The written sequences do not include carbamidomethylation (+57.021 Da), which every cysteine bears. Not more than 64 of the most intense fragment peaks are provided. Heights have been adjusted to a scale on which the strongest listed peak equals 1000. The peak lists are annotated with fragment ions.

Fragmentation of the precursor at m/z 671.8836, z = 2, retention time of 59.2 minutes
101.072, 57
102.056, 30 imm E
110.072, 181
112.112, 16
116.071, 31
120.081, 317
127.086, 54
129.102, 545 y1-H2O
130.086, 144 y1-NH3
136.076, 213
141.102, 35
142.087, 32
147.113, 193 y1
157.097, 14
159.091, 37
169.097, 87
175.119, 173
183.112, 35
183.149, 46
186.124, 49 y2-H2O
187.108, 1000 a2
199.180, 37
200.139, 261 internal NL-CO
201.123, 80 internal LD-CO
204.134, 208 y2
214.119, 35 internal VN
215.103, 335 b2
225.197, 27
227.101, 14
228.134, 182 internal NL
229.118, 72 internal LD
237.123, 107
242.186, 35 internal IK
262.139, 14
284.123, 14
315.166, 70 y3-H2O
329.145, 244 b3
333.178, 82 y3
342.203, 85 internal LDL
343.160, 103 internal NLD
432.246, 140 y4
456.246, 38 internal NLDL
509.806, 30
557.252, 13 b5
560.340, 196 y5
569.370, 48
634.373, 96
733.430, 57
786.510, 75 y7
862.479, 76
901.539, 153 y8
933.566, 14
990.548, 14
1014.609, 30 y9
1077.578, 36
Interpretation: DVNLDLIKVEGK [0.99]
Calculated mass: 1341.7504 Da; Precursor error: +1.7 ppm; Residues whose order the peaks leave open: D1-V2

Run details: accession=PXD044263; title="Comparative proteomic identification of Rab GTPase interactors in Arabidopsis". The sample was sourced from Arabidopsis thaliana. Sample details: strain: Col-0; material: roots; treatment: naphthyl acetic acid; dose: 5 µM; time: 3 days after treatment (17 days growth); medium: 0.3x Murashige and Skoog, 1% sucrose, liquid; extract: anti-GFP co-immunoprecipitation of crosslinked microsomes. Proteolysis was carried out with trypsin. MS/MS acquired on Q Exactive.